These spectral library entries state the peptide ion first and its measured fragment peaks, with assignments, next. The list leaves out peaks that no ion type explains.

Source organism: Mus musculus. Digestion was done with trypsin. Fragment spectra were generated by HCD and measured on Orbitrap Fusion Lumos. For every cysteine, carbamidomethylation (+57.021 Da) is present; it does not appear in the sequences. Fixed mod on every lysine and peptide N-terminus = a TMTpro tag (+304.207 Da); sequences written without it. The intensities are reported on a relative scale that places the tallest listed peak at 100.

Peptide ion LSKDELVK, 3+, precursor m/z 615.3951
305.215 45 intact tag
390.304 12 a1
418.299 37 b1
451.321 100 y1
526.834 50 b4^2+
550.390 31 y2
591.356 36 b5^2+
609.391 51 p-H2O^3+
647.899 38 b6^2+
663.476 19 y3
670.425 10 y6^2+
697.433 35 b7^2+
713.944 26 y7^2+
792.517 38 y4
907.544 15 y5
Certainty: 0.99

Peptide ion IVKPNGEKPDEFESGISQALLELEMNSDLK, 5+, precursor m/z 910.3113
215.139 18 internal-LE-CO
216.098 11 internal-SQ
243.134 21 internal-LE
287.135 7 internal-SQA
305.214 11 intact tag
356.218 7 internal-LLE
418.299 12 b1
451.320 85 y1
475.339 20 b3^2+
564.405 51 y2
593.716 59 b8^3+
664.409 15 b10^3+
673.919 9 b7^2+
679.433 26 y3
707.422 9 b11^3+
707.759 14 b11^3+ M+1
756.446 15 b12^3+
766.462 30 y4
799.461 34 b13^3+
828.473 9 b14^3+
828.806 15 b14^3+ M+1
847.477 100 b15^3+
863.482 12 y5-NH3
880.506 29 y5
885.174 45 b16^3+
890.067 9 b8^2+
914.185 36 b17^3+
956.868 41 b18^3+
980.549 68 b19^3+
996.116 7 b10^2+
1011.548 19 y6
1018.244 18 b20^3+
1140.587 8 y7
1327.261 7 b16^2+
1370.767 7 b17^2+
Certainty: 0.99

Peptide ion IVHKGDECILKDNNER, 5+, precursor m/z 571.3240
110.071 78 imm. H
175.119 33 y1
305.214 48 intact tag
327.716 26 b3^2+
362.915 9 b4^3+
381.922 12 b5^3+
390.303 10 a1
418.299 68 b1
420.264 45 b6^3+
463.278 25 b7^3+
516.620 25 b8^3+
517.367 100 b2
532.248 48 y4
540.291 17 y6^2+
567.720 8 p-H2O^5+
596.834 32 y7^2+
605.357 7 internal-KGD
629.893 10 b6^2+
647.275 21 y5
653.377 18 y8^2+
654.427 9 b3
733.392 20 y9^2+
797.914 21 y10^2+
855.434 10 y11^2+
883.940 23 y12^2+
Certainty: 0.99

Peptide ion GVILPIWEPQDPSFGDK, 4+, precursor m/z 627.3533
120.081 48 imm. F
157.097 4 internal-PS-CO
159.092 23 imm. W
167.081 4 internal-PS-H2O
183.149 12 internal-LP-CO
185.092 6 internal-PS
198.124 3 internal-PQ-CO
205.098 3 internal-FG
211.144 8 internal-LP
226.119 14 internal-PQ
244.093 5 internal-QD
305.215 7 intact tag
316.129 5 internal-WE
341.146 49 internal-PQD
362.237 7 b1
385.723 3 y4^2+
397.226 7 internal-PIW
433.309 6 a2
451.320 35 y1
461.305 39 b2
477.766 10 y6^2+
525.230 5 internal-PQDPS
526.268 17 y7-H2O^2+
546.394 6 a3
566.347 22 y2
574.389 84 b3
623.369 69 y3
638.827 2 y9-H2O^2+
647.834 9 y9^2+
659.480 3 a4
687.473 100 b4
770.438 17 y4
784.529 4 b5
857.470 10 y5
869.615 2 a6
897.612 22 b6
936.509 3 y6-H2O
954.523 19 y6
1069.548 4 y7
1083.686 3 b7
1212.732 9 b8
1294.669 3 y9
Certainty: 0.99